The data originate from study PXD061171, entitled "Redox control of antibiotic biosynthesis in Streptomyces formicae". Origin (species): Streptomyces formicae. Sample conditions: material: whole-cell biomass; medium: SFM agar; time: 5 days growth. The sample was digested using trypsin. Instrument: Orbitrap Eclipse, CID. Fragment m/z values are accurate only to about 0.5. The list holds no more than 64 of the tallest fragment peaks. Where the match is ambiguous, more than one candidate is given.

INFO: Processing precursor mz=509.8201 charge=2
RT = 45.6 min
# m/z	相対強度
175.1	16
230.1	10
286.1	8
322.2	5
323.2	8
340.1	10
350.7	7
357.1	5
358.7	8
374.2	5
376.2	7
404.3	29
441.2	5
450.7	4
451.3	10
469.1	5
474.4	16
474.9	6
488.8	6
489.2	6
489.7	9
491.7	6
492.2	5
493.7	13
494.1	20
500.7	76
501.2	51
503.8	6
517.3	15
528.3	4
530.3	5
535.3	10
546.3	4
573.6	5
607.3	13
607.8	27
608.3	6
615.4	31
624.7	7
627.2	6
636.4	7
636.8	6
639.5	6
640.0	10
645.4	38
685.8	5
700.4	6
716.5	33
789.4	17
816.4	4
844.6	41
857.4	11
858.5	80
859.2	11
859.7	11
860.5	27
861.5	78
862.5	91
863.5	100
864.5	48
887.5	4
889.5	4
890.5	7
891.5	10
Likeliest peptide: [+304.2071]-VAVAAQR (tentative)
Peak identities: {"y1": 175.1, "y2-17": 286.1, "y3": 374.2, "b1": 404.3, "parent-18(2+)": 500.7, "y6": 615.4, "b4": 645.4, "b5": 716.5, "b6": 844.6}